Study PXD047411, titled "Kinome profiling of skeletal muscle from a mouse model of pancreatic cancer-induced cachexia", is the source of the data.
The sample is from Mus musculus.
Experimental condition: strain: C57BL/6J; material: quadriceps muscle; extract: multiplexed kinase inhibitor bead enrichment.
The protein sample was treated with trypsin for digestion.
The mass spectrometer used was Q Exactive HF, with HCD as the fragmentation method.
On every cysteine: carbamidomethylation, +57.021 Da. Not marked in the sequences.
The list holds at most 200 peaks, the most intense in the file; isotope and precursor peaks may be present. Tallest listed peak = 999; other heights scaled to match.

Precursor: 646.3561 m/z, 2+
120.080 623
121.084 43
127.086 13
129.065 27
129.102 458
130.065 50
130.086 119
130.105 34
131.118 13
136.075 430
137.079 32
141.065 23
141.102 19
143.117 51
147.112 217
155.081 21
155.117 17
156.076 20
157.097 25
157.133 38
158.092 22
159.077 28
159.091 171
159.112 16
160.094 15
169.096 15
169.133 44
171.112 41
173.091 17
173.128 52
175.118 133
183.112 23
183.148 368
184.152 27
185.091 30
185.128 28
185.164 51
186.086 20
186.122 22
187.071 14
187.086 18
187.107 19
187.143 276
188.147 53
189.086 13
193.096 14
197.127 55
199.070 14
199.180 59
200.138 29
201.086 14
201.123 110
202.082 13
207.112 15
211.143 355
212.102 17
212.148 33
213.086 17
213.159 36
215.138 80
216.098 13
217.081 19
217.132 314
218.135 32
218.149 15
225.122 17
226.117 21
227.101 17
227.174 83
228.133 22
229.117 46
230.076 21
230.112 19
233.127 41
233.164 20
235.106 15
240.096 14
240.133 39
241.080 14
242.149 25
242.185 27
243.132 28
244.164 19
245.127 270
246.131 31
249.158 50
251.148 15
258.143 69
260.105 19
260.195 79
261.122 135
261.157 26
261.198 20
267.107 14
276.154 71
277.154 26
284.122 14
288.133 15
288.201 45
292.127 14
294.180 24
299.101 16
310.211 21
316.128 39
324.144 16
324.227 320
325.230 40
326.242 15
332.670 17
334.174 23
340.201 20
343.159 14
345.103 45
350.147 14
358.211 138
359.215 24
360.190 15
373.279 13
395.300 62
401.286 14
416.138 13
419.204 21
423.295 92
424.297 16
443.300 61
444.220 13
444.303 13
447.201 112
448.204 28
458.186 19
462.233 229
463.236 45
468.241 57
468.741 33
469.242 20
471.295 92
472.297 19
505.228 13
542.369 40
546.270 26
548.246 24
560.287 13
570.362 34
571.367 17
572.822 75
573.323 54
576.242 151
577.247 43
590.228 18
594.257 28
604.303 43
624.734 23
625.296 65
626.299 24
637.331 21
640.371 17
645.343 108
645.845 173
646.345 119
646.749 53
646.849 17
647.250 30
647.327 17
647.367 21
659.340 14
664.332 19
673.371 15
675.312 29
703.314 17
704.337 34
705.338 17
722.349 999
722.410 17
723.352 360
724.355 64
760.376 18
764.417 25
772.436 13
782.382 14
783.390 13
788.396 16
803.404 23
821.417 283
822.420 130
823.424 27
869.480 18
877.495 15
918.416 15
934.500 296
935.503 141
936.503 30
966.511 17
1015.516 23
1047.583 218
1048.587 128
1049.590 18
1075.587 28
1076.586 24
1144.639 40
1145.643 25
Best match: FPLLVPYWEK
Match confidence: 99%
Molecular formula: C67H94N12O14 | Calculated monoisotopic mass: 1290.7012 Da | Matched intensity: 71% | Organism: Mus musculus | Cleavage: one end was not made by the enzyme
Peak annotations: 147.112 -> y1, 276.154 -> y2, 462.233 -> y3, 625.296 -> y4, 722.349 -> y5, 821.417 -> y6, 934.500 -> y7, 1047.583 -> y8, 1144.639 -> y9, 572.822 -> y9^2, 245.127 -> b2, 358.211 -> b3, 471.295 -> b4, 570.362 -> b5, 129.102 -> y1-H2O, 130.086 -> y1-NH3, 258.143 -> y2-H2O, 444.220 -> y3-H2O, 704.337 -> y5-H2O, 803.404 -> y6-H2O, 340.201 -> b3-H2O, 217.132 -> a2, 443.300 -> a4, 542.369 -> a5, 169.133 -> int(VP-CO), 183.148 -> int(PL-CO), 185.164 -> int(LV-CO), 197.127 -> int(VP), 199.180 -> int(LL-CO), 211.143 -> int(PL), 213.159 -> int(LV), 227.174 -> int(LL), 233.127 -> int(PY-CO), 261.122 -> int(PY), 288.133 -> int(WE-CO), 310.211 -> int(LVP), 316.128 -> int(WE), 324.227 -> int(PLL), 326.242 -> int(LLV), 350.147 -> int(YW), 360.190 -> int(VPY), 423.295 -> int(PLLV), 447.201 -> int(PYW), 546.270 -> int(VPYW), 576.242 -> int(PYWE), 120.080 -> imm. F, 136.075 -> imm. Y, 159.091 -> imm. W, 121.084 -> imm. F iso1, 130.105 -> y1-H2O iso1, 137.079 -> imm. Y iso1, 160.094 -> imm. W iso1, 184.152 -> int(PL-CO) iso1, 212.148 -> int(PL) iso1, 218.135 -> a2 iso1, 246.131 -> b2 iso1, 277.154 -> y2 iso1, 325.230 -> int(PLL) iso1, 359.215 -> b3 iso1, 424.297 -> int(PLLV) iso1, 444.303 -> a4 iso1, 448.204 -> int(PYW) iso1, 463.236 -> y3 iso1, 472.297 -> b4 iso1, 571.367 -> b5 iso1, 573.323 -> y9^2 iso1, 577.247 -> int(PYWE) iso1, 626.299 -> y4 iso1, 705.338 -> y5-H2O iso1, 723.352 -> y5 iso1, 724.355 -> y5 iso2, 822.420 -> y6 iso1, 823.424 -> y6 iso2, 935.503 -> y7 iso1, 936.503 -> y7 iso2, 1048.587 -> y8 iso1, 1049.590 -> y8 iso2, 1145.643 -> y9 iso1